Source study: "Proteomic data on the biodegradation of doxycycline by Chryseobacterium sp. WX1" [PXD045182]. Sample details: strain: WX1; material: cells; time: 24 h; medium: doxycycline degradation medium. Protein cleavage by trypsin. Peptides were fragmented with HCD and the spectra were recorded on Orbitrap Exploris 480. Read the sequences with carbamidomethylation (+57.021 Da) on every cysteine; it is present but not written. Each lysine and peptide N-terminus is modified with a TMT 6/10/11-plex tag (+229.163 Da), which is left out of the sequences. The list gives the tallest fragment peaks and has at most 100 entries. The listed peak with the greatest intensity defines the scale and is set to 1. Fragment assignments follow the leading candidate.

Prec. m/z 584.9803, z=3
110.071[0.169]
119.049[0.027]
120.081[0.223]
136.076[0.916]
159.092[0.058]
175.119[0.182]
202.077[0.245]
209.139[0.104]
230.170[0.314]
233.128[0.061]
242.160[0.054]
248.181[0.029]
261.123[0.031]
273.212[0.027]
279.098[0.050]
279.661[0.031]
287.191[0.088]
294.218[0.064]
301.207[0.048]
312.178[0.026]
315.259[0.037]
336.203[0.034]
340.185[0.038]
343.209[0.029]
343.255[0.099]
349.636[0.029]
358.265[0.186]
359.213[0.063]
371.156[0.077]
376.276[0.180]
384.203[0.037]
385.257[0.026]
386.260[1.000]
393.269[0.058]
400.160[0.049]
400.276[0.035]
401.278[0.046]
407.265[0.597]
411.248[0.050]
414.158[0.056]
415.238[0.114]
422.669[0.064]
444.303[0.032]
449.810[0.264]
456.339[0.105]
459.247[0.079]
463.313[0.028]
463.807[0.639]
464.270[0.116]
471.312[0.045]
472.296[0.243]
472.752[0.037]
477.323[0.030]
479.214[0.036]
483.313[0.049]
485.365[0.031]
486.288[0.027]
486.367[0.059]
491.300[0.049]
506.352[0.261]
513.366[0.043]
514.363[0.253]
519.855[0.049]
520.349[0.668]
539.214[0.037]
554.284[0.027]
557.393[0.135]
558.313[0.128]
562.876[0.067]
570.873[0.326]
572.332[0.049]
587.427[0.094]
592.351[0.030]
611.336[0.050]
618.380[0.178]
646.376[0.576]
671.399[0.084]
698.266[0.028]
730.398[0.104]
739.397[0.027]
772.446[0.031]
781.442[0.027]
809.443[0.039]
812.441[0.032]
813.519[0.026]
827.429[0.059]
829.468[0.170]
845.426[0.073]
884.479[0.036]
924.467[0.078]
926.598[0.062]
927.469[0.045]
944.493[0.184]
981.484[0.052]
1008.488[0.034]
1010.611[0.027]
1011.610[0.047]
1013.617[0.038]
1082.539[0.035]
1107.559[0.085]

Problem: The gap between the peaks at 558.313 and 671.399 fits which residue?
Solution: The separation is 113.086, consistent with leucine or isoleucine (L/I) at residue mass 113.084.

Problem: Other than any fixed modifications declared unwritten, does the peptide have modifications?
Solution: No, nothing to report.

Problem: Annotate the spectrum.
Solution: 411.248 y3 | 558.313 y4 | 279.661 y4(2+) | 671.399 y5 | 336.203 y5(2+) | 772.446 y6 | 829.468 y7 | 415.238 y7(2+) | 944.493 y8 | 472.752 y8(2+) | 1107.559 y9 | 554.284 y9(2+) | 287.191 b1 | 386.260 b2 | 483.313 b3 | 646.376 b4 | 809.443 b5 | 924.467 b6 | 981.484 b7 | 1082.539 b8 | 812.441 y7-NH3 | 927.469 y8-NH3 | 358.265 a2 | 618.380 a4 | 781.442 a5 | 539.214 PYYD internal | 110.071 Imm-H | 120.081 Imm-F | 136.076 Imm-Y | 230.170 tag ion

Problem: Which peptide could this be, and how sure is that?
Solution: GVPYYDGTIFHRV [very high, 99%]